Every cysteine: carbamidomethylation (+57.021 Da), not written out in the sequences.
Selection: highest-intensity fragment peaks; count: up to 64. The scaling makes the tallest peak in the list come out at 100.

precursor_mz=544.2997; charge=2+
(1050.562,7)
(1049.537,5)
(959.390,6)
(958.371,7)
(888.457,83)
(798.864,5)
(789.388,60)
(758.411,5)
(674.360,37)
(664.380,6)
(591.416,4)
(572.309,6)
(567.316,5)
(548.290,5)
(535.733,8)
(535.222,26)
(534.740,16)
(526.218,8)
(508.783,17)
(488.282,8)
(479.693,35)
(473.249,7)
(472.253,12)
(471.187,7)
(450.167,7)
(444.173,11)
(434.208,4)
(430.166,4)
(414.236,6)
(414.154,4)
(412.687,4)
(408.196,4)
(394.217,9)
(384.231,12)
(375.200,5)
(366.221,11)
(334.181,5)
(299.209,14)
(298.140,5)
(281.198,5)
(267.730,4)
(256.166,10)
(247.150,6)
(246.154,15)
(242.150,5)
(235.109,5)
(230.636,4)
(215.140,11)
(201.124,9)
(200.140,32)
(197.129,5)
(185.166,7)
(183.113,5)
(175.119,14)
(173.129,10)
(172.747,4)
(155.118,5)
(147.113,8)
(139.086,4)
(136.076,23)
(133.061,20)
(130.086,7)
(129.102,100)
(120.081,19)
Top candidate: AKVDWLEAR
Confidence in the match: 0.99
Modifications: none
Monoisotopic mass: 1086.5822 Da
Precursor mass error: +2.4 ppm
Share of listed intensity explained: 36%
Cleavages seen: 8 of 8
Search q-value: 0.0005
Order not shown by the fragments: none
Fragment annotation: y(1) 175.119, b(2)-NH3 183.113, b(2) 200.140, y(2) 246.154, b(3)-H2O 281.198, b(3) 299.209, y(3) 375.200, b(4) 414.236, y(4) 488.282, y(8)^2 508.783, y(5) 674.360, y(6) 789.388, y(7) 888.457

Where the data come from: Digestion: trypsin. Mass spectrometer LTQ Orbitrap Elite, fragmentation HCD.